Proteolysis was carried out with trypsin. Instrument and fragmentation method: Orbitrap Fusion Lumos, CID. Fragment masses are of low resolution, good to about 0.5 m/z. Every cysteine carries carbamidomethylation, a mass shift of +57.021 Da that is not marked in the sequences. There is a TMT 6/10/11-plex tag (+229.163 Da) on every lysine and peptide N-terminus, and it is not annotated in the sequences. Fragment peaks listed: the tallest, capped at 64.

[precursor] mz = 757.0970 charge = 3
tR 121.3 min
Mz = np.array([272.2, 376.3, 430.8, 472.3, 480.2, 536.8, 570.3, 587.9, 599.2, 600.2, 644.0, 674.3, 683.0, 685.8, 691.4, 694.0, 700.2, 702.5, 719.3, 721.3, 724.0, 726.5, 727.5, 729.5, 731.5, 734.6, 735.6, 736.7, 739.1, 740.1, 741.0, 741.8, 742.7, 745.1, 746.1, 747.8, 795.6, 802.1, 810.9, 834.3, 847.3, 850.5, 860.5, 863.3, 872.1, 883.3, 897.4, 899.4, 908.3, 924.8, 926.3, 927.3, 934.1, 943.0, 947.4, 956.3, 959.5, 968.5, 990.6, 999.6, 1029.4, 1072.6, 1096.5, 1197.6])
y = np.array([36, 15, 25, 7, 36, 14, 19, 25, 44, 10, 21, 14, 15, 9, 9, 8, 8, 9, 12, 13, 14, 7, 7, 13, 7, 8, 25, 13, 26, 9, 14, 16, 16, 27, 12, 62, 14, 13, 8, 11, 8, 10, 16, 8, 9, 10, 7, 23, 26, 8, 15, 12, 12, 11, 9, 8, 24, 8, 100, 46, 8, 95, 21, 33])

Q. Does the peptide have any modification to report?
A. No reportable modification.

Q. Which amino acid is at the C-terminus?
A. R (arginine).

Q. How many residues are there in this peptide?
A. Peptide length = 19 residues.

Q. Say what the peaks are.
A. 272.2 y2; 472.3 y4; 674.3 y6; 1197.6 y11; 599.2 y11 2+; 480.2 b2; 860.5 b6; 959.5 b7; 1072.6 b8; 734.6 b12 2+; 899.4 b15 2+; 943.0 b16 2+; 999.6 b17 2+; 934.1 b16-H2O 2+; 990.6 b17-H2O 2+; 847.3 y16 2+ or b14-H2O 2+

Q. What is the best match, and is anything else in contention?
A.
1. SYPGLLVIPQAVQDSSLPR [0.99]

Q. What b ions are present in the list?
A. b2, b6, b7, b8, b12, b15, b16 and b17.

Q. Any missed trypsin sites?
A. Count: 0.

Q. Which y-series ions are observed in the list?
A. y2, y4, y6 and y11.

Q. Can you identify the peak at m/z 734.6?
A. m/z 734.6 is identified as b12 2+, representing the first 12 residues (SYPGLLVIPQAV), charge 2+.